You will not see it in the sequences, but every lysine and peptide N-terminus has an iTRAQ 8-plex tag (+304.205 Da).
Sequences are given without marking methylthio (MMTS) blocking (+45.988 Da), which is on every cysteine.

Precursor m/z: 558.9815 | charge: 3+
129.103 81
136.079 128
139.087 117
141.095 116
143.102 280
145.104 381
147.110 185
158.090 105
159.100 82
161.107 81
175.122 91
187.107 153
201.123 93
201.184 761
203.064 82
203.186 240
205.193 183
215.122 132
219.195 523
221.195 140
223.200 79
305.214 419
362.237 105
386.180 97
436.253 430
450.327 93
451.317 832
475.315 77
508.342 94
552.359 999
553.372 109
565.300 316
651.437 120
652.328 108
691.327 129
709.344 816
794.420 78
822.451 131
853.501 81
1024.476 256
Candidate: MESGLSDVTK
Chance of being right: 90%
Mods: only the fixed ones; Elemental formula: C57[13C]14H123N17[15N]2O24S; Share of listed intensity explained: 50%; Cleavages seen: 8 of 9; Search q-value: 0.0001; Order taken from the database: S6-D7
Assigned peaks: internal LS (201.123), internal SD (203.064), intact tag (305.214), b1 (436.253), y1 (451.317), y2 (552.359), b2 (565.300), y3 (651.437), b3 (652.328), b4-H2O (691.327), b4 (709.344), y5 (853.501), b7 (1024.476)

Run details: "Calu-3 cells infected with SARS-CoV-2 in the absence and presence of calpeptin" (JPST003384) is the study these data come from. The sample originates from Homo sapiens. Cell lysate proteins digested and fractionated (apparently cation exchange, CEX fractions); 85 min LC gradient on a TripleTOF 5600. Sample conditions: strain: Calu-3; material: cells. The protein sample was treated with trypsin for digestion. Instrument | TripleTOF 5600.